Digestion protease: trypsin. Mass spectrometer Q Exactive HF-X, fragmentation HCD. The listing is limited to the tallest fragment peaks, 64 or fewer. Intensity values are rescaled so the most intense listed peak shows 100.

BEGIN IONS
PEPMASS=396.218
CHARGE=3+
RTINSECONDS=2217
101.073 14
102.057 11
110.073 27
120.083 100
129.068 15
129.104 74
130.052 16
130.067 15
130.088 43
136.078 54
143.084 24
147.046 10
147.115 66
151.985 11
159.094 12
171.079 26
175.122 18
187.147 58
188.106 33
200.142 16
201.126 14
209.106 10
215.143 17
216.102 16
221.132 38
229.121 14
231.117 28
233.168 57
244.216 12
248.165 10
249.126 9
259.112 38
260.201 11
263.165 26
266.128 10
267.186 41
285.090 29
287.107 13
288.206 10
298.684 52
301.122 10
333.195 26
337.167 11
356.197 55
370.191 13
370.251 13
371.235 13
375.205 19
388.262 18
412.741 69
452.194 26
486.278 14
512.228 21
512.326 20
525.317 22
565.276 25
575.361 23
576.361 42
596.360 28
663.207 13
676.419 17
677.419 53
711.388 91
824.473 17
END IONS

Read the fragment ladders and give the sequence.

The precursor m/z of 396.218 at charge 3+ translates to a neutral mass of 1185.632 Da.

y series read C-terminus first; origin at water plus a proton (19.018):
y1 147.115: +128.097 = K
y2 260.201: +113.086 = L/I
y3 388.262: +128.061 = Q
y4 525.317: +137.055 = H
y5 596.360: +71.043 = A
y6 711.388: +115.028 = D
y7 824.473: +113.085 = L/I
Last y ion to whole peptide (MH+): 362.17 = a gap, left open

What the steps support is (362.17 Da)LDAHQLK; they leave the rest open. Leu and Ile weigh the same, so both are written L.

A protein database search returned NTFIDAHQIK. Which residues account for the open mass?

362.17: NTF, 362.159 by calculation
Calculated mass 1185.614 Da; observed 1185.632 Da.

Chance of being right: 99%
Marked peaks: 101.073 = imm(Q), 110.073 = imm(H), 120.083 = imm(F), 129.104 = y1-H2O, 130.088 = y1-NH3, 147.115 = y1, 188.106 = a2, 216.102 = b2, 260.201 = y2, 263.165 = y4(2+), 298.684 = y5(2+), 337.167 = internal-AHQ, 356.197 = y6(2+), 370.251 = y3-H2O, 371.235 = y3-NH3, 388.262 = y3, 412.741 = y7(2+), 452.194 = internal-DAHQ, 486.278 = y8(2+), 525.317 = y4, 596.360 = y5, 711.388 = y6, 824.473 = y7